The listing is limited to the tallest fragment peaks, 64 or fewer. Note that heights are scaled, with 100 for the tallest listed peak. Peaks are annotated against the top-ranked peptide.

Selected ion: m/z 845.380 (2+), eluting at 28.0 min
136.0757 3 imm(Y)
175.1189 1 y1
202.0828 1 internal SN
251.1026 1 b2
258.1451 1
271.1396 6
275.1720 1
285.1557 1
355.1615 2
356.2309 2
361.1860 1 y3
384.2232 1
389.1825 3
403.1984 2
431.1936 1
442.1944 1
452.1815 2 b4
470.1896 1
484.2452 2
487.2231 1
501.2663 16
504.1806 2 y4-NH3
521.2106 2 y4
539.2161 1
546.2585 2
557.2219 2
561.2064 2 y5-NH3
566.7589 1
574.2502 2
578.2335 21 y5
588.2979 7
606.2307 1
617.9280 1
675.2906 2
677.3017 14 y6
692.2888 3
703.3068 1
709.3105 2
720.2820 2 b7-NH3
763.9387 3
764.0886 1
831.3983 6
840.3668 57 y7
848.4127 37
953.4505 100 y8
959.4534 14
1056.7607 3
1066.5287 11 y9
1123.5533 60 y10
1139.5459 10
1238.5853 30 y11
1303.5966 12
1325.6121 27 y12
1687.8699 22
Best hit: YSNSDGIIYVGC[Carbamidomethyl]GER, probability 0.99
Formula: C71H108N20O26S
Calculated monoisotopic mass: 1688.7464 Da
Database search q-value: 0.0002
Protein match: H(+)-transporting two-sector ATPase (CHLRE_10g461050v5, A8I164)
Protein positions: 259-273
Taxon: Chlamydomonas reinhardtii
Neutral mass: 1688.745 Da

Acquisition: The sample was taken from Chlamydomonas reinhardtii. Experimental condition: material: cells, membrane-enriched pellet; treatment: UV-B; time: 16 h; medium: High Salt Medium. Proteolysis: trypsin. The spectra were recorded on Q Exactive HF.